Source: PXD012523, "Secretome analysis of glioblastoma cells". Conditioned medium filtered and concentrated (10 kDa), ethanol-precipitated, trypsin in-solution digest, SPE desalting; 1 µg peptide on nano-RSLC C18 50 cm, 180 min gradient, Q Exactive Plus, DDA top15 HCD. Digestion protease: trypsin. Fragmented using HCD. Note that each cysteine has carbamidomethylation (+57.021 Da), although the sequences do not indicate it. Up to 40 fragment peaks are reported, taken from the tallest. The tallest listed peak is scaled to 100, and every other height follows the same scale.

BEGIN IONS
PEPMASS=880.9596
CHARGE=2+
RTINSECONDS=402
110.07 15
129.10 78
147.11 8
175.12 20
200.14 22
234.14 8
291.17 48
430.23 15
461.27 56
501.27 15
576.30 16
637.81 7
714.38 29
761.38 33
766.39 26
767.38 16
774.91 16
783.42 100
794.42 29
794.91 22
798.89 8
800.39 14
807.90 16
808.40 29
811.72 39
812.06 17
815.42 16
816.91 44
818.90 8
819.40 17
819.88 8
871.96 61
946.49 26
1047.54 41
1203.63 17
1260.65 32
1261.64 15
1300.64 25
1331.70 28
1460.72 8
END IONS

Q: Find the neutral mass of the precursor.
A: 1759.905 Da; that is (m/z − 1.00728) times 2.

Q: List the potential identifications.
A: KTAEAGGVTGKGQDGIGSK
Match probability: 0.99
Next best: none in contention

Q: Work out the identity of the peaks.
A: 129.10 is y1-H2O+, 871.96 is p-H2O++, 461.27 is y5+, 291.17 is y3+, 816.91 is y18++, 1047.54 is y11+, 761.38 is y8+, 1260.65 is y14+, 808.40 is y18-NH3++, 714.38 is b8+, 1331.70 is y15+, 946.49 is y10+, 766.39 is y17++, 1300.64 is b14+, 1203.63 is y13+, 815.42 is b9+, 576.30 is y6+, 501.27 is b5+, 430.23 is b4+, 147.11 is y1+, 1460.72 is y16+, 234.14 is y2+

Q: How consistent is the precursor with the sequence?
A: -1.0 ppm, based on a calculated m/z of 880.9605.

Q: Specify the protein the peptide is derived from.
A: Poly [ADP-ribose] polymerase 1 (PARP1, P09874), residues 87 to 105.

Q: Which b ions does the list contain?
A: b4, b5, b8, b9 and b14.